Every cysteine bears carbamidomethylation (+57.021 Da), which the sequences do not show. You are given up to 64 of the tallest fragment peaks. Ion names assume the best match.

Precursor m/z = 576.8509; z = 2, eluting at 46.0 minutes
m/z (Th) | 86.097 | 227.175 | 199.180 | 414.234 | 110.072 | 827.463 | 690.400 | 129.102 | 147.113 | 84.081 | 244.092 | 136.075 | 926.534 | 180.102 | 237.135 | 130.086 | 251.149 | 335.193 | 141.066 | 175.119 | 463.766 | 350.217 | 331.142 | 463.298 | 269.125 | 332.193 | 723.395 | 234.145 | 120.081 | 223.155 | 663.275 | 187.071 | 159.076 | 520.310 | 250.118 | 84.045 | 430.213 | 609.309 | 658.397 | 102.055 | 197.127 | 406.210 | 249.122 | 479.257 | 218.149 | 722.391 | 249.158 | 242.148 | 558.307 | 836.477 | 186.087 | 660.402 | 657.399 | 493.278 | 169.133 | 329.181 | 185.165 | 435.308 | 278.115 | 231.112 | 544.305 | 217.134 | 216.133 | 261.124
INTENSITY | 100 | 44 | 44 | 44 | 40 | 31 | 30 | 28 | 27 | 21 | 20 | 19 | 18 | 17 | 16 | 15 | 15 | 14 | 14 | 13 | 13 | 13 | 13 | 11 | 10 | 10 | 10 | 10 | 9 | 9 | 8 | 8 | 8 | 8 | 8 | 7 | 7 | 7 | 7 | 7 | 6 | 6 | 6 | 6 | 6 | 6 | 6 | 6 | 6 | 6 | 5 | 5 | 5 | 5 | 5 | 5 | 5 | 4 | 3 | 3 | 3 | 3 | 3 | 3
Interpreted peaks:
y(1) +K 147.11
y(2) +S 234.15
y(3) +T 335.19
y(6) +LLE 690.40
y(7) +H 827.46
y(7)++ 414.23
y(8) +V 926.53
y(8)++ 463.77
y(9)++ +L 520.31
b(2) +IL 227.18
b(4) +VH 463.30
y(1)-H2O 129.10
y(1)-NH3 130.09
y(2)-H2O 216.13
a(2) 199.18
a(4) 435.31
internal HL-CO 223.16
internal VH 237.14
internal HL 251.15
internal LVH 350.22
internal HLLE 493.28
immonium E-H2O 84.05
immonium K-NH3 84.08
immonium L/I 86.10
immonium E 102.06
immonium H 110.07
Likeliest peptide: ILVHLLETSK (0.99)
PTMs: none; Formula: C53H93N13O15; Mass error: -3.6 ppm; Bonds covered: 7 of 9; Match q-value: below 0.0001; Organism: Drosophila melanogaster

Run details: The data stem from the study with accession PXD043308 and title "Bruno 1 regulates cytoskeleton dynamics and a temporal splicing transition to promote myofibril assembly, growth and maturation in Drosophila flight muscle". The sample was sourced from Drosophila melanogaster. Protease used: trypsin. How were the spectra acquired? On Q Exactive HF, using HCD.